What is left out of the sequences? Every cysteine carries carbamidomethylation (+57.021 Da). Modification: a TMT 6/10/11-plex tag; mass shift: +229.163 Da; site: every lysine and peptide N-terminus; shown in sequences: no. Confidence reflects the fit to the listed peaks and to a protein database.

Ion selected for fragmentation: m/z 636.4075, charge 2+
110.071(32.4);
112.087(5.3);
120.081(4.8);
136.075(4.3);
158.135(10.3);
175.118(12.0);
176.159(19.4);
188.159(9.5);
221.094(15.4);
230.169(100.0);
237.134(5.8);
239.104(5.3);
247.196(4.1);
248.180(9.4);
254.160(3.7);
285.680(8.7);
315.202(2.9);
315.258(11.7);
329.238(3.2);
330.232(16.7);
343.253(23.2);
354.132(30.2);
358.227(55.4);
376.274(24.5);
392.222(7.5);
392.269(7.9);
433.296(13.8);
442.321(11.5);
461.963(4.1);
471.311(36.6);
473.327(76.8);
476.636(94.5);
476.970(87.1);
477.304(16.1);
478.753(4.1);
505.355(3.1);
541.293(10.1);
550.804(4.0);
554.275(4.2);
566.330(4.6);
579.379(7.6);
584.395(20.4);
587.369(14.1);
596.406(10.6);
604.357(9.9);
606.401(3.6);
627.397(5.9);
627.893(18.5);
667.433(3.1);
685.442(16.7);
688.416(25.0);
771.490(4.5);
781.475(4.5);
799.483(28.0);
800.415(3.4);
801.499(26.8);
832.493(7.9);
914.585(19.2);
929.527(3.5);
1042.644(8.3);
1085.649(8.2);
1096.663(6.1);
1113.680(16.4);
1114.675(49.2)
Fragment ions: 376.274 y1+ +K | 473.327 y2+ +P | 587.369 y3+ +N | 688.416 y4+ +T | 801.499 y5+ +L | 914.585 y6+ +I | 358.227 b1+ +Q | 471.311 b2+ +I | 584.395 b3+ +L | 685.442 b4+ +T | 799.483 b5+ +N | 667.433 b4-H2O+ | 781.475 b5-H2O+ | 330.232 a1+ | 771.490 a5+ | 627.397 precursor-H2O++ | 627.893 precursor-NH3++ | 230.169 cleaved tag
Ranked matches:
1) QILTNPK (prob. 99%)
Mods: only the fixed ones
Molecular formula: C52[13C]8H104N12[15N]2O15
Calculated mass: 1270.8015 Da
Error: -0.8 ppm
Intensity explained: 44%
Backbone bonds with an ion: 6 of 6
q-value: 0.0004
Protein: N-alpha-acetyltransferase 15, NatA auxiliary subunit (NEMVEDRAFT_v1g107042, A7S752)
Position in protein: 36-42
Taxon: Nematostella vectensis

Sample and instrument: Species: Nematostella vectensis. Mesoglea decellularized with N-lauryl-sarcosinate and water washes; proteins solubilized in 1 M DTT at 90 °C, TCA precipitated, SP3 trypsin digestion, TMT10plex labelling pooled as TMT9plex, offline high pH RP fractionation, LC-MS/MS on Q Exactive. The sample: material: decellularized mesoglea (extracellular matrix). Enzymatic digestion was performed using trypsin. Source instrument: Q Exactive.